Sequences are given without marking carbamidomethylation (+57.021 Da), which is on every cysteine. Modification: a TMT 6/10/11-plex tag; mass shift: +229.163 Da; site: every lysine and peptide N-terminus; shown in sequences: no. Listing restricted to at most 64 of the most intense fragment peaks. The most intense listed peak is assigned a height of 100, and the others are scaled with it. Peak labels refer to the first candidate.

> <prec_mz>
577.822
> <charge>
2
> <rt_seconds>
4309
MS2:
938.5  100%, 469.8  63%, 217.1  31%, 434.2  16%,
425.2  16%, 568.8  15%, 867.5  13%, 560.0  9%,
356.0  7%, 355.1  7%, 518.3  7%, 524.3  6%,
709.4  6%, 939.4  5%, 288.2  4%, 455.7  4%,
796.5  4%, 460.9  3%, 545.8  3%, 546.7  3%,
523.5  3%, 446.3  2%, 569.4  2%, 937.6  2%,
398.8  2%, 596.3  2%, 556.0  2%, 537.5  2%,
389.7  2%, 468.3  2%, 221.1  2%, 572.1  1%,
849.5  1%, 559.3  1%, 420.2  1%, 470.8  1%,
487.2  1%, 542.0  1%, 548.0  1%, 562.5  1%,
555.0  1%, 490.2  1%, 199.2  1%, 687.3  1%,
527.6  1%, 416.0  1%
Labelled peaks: {"217.1": "y2", "288.2": "y3", "398.8": "b5^2", "425.2": "b6-H2O^2", "434.2": "b6^2", "446.3": "y5", "469.8": "b7^2", "518.3": "b8^2", "568.8": "parent-H2O^2", "709.4": "b4", "796.5": "b5", "867.5": "b6", "938.5": "b7", "939.4": "b7 13C"}
Putative peptide: THQISAAPT
Posterior probability: 99%
Modifications: only the fixed ones
Formula: C47[13C]4H84N13[15N]O16
Matched intensity: 78%
Cleavage: one end was not made by the enzyme

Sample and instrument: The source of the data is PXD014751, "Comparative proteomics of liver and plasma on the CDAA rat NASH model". Source organism: Rattus norvegicus. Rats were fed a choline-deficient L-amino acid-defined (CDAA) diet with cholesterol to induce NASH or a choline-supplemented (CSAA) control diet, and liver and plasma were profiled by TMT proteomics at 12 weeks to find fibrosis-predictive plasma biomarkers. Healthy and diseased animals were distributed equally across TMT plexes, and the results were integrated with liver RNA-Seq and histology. Proteins were proteolysed with trypsin. Fragmentation was carried out by CID, with Orbitrap Fusion Lumos as the instrument. Fragment masses are of low resolution, good to about 0.5 m/z.